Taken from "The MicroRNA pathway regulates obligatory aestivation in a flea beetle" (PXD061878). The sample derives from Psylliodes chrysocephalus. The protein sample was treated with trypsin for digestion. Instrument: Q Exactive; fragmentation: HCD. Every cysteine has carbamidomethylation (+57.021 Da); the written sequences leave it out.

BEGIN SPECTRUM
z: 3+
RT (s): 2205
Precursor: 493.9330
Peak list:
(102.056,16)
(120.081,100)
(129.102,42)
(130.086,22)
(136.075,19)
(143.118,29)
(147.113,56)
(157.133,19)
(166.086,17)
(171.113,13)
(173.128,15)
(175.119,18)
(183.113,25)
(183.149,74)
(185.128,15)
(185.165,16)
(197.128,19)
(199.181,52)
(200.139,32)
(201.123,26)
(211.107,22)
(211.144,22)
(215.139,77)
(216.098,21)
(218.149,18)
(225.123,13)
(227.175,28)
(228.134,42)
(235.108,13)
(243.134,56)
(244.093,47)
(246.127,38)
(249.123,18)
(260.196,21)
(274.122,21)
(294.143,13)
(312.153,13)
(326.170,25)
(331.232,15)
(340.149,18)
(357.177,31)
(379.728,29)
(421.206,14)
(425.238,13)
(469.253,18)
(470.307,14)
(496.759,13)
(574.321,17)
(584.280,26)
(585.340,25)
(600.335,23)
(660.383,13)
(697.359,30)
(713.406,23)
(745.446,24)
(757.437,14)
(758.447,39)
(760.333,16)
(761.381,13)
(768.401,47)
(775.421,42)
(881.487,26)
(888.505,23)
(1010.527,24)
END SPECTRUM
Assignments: 147.11 (y1), 469.25 (y4), 584.28 (y5), 697.36 (y6), 768.40 (y7), 881.49 (y8), 1010.53 (y9), 228.13 (b2), 357.18 (b3), 129.10 (y1-H2O), 130.09 (y1-NH3), 496.76 (y9-H2O++), 211.11 (b2-NH3), 340.15 (b3-NH3), 200.14 (a2), 102.06 (E immonium)
What it could be:
1) INELEIALDHANK, 0.98
Elemental formula: C64H106N18O22
Calculated monoisotopic mass: 1478.7729 Da
Matched intensity: 27%
Bond coverage: 9 of 12
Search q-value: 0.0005
Protein's organism: Psylliodes chrysocephalus
Measured neutral mass: 1478.777 Da
Residues the ladder does not order: I1-N2, H10-N12